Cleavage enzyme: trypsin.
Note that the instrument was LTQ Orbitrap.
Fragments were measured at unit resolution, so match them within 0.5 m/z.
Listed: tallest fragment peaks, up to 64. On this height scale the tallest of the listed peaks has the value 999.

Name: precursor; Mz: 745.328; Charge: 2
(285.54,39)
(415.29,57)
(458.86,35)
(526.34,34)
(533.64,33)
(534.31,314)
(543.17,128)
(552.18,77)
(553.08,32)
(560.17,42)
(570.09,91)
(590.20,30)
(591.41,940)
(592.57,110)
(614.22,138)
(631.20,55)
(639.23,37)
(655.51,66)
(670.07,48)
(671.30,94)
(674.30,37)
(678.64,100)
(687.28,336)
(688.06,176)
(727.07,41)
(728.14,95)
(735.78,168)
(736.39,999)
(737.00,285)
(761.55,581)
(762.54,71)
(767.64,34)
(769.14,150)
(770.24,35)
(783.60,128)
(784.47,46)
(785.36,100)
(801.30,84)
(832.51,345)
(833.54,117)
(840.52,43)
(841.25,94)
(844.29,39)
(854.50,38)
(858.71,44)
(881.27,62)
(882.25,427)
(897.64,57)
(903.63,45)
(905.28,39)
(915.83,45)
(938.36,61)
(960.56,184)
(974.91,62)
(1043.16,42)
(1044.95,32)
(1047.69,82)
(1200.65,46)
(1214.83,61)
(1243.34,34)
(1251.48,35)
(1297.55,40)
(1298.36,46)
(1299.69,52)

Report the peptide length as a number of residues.
A total of 14 residues.

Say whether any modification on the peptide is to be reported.
Yes, this peptide carries oxidation on M2 and phosphorylation on S3.

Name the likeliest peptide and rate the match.
QM[Oxidation]S[Phospho]SGAAGLGPYVR (high); alternatively QM[Oxidation]SS[Phospho]GAAGLGPYVR (very low)
Positional isomers that this scan does not fully resolve.

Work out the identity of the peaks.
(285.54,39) none
(415.29,57) a3
(458.86,35) none
(526.34,34) none
(533.64,33) none
(534.31,314) y4
(543.17,128) none
(552.18,77) none
(553.08,32) none
(560.17,42) b6-H3PO4
(570.09,91) b5-NH3
(590.20,30) none
(591.41,940) y5
(592.57,110) y5 iso1
(614.22,138) none
(631.20,55) b7-H3PO4
(639.23,37) none
(655.51,66) none
(670.07,48) none
(671.30,94) none
(674.30,37) none
(678.64,100) none
(687.28,336) none
(688.06,176) none
(727.07,41) none
(728.14,95) none
(735.78,168) none
(736.39,999) prec-H2O++
(737.00,285) none
(761.55,581) y7
(762.54,71) y7 iso1
(767.64,34) none
(769.14,150) none
(770.24,35) none
(783.60,128) none
(784.47,46) none
(785.36,100) none
(801.30,84) b9-H3PO4
(832.51,345) y8
(833.54,117) y8 iso1
(840.52,43) none
(841.25,94) none
(844.29,39) none
(854.50,38) none
(858.71,44) none
(881.27,62) none
(882.25,427) none
(897.64,57) none
(903.63,45) y9
(905.28,39) none
(915.83,45) none
(938.36,61) b10-H2O
(960.56,184) y10
(974.91,62) none
(1043.16,42) none
(1044.95,32) none
(1047.69,82) y11
(1200.65,46) none
(1214.83,61) none
(1243.34,34) none
(1251.48,35) none
(1297.55,40) b13-H2O
(1298.36,46) none
(1299.69,52) none

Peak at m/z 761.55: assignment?
The identity of the m/z 761.55 peak is y7: the last 7 residues (GLGPYVR), charge 1+.

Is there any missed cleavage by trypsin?
Missed cleavages: none.